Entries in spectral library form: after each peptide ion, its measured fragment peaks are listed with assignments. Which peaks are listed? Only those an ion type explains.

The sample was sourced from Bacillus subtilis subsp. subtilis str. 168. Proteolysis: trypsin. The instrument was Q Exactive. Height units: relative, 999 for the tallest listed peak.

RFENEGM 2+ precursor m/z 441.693
102.056	190	imm(E)
104.053	377	imm(M)
120.081	257	imm(F)
150.058	999	y_1
207.081	246	y_2
433.221	183	b_3
547.263	390	b_4
648.308	104	a_5
676.306	163	b_5
733.315	179	b_6
How sure: 0.98

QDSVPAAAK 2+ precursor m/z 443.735
101.071	56	a_1
129.102	224	y_1-H2O
130.086	123	y_1-NH3
141.102	98	int(PA-CO)
147.113	208	y_1
159.113	127	int(SV-CO)
169.097	128	int(PA)
187.107	13	int(SV)
200.139	32	y_2-H2O
201.123	14	y_2-NH3
216.097	34	a_2
218.150	156	y_2
226.082	78	b_2-H2O
227.066	66	b_2-NH3
229.141	38	y_5++
240.134	248	int(PAA)
244.093	51	b_2
289.187	167	y_3
311.171	224	int(PAAA)
313.116	56	b_3-H2O
314.097	49	b_3-NH3
331.122	17	b_3
360.225	62	y_4
412.181	114	b_4-H2O
413.172	14	b_4-NH3
457.277	999	y_5
556.344	42	y_6
580.272	74	b_6-H2O
643.375	93	y_7
651.310	90	b_7-H2O
722.340	27	b_8-H2O
758.407	48	y_8
How sure: 0.99